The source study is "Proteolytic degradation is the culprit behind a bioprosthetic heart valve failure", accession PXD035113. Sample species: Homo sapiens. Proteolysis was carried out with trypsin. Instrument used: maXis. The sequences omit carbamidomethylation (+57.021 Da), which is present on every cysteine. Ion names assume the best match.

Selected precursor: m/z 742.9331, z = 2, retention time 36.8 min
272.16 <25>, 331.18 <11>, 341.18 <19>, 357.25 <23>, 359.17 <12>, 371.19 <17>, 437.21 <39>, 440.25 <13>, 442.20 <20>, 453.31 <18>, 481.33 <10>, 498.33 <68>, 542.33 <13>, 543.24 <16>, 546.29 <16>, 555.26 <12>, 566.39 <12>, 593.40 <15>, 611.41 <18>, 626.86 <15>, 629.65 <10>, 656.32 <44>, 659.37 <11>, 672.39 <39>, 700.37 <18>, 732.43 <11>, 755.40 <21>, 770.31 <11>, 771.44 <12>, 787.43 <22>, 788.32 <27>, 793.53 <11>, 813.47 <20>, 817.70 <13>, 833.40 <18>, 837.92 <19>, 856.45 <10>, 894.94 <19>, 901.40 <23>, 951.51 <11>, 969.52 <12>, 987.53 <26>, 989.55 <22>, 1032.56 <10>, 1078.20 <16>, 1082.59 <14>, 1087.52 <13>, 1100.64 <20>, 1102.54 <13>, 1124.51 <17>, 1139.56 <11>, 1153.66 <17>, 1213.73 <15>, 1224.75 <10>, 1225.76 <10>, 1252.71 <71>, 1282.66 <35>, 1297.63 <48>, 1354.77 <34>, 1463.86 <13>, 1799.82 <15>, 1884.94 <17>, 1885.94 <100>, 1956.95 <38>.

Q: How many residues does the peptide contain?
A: It has 14 residues.

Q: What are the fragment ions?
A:
- b3, 272.16
- internal PDK, 341.18
- internal PDKV, 440.25
- b5, 498.33
- b6-H2O, 593.40
- b6, 611.41
- b12++, 626.86
- y6, 672.39
- y7, 787.43
- b8, 813.47
- y8-H2O, 856.45
- y9-H2O, 969.52
- y9, 987.53
- y10-H2O, 1082.59
- y10, 1100.64
- b11, 1153.66
- b12, 1252.71

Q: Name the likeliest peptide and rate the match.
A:
  TGLLLLSDPDKVTI, probability 99%

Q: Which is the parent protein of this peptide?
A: Inter-alpha-trypsin inhibitor heavy chain H4 (ITIH4, Q14624), residues 832 to 845.